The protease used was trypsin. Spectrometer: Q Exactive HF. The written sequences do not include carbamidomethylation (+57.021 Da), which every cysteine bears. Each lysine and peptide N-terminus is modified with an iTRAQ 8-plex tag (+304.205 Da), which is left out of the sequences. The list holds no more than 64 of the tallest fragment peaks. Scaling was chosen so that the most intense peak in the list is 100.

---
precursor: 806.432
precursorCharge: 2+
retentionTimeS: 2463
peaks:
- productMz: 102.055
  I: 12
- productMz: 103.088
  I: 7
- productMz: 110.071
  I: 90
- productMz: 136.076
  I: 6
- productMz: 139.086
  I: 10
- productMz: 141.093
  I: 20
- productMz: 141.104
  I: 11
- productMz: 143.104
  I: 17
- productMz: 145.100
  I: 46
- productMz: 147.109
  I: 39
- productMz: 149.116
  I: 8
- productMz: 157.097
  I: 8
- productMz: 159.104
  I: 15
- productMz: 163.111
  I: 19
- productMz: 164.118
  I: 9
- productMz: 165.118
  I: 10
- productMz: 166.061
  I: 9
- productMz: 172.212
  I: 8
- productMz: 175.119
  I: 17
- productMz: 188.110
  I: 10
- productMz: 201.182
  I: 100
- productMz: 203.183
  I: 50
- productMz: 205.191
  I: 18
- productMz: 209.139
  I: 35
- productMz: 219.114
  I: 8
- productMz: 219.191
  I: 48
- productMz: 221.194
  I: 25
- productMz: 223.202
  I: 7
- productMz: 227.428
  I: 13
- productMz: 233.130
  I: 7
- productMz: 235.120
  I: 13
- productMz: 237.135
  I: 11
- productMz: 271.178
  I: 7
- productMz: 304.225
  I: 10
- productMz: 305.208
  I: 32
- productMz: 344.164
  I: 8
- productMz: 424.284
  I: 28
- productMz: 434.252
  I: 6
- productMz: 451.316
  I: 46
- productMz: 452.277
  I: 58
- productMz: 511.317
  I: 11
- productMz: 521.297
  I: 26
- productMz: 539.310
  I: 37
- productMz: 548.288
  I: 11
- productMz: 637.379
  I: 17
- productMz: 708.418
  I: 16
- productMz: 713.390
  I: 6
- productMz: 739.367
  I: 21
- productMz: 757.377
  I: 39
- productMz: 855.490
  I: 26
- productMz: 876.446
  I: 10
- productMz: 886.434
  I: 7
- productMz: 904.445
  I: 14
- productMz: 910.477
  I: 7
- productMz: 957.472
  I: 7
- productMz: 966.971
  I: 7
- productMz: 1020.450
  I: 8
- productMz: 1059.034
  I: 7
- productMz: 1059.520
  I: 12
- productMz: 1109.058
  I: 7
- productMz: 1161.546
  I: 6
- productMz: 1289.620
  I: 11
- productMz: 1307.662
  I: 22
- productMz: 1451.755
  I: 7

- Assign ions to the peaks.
  102.055 is immonium E; 305.208 is intact tag; 424.284 is a(1); 451.316 is y(1); 452.277 is b(1); 511.317 is a(2); 521.297 is b(2)-H2O; 539.310 is b(2); 708.418 is y(3); 739.367 is b(4)-H2O; 757.377 is b(4); 855.490 is y(4); 886.434 is b(5)-H2O; 904.445 is b(5); 1161.546 is b(7)

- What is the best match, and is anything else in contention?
  FSAM(ox)FQEK
Assignment confidence: almost certain, 98%

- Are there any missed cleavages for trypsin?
  No.

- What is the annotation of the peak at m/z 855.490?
  Ion: y(4). m/z: 855.490. Corresponds to the last 4 residues (FQEK), charge 1+.

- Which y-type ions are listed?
  y1, y3 and y4.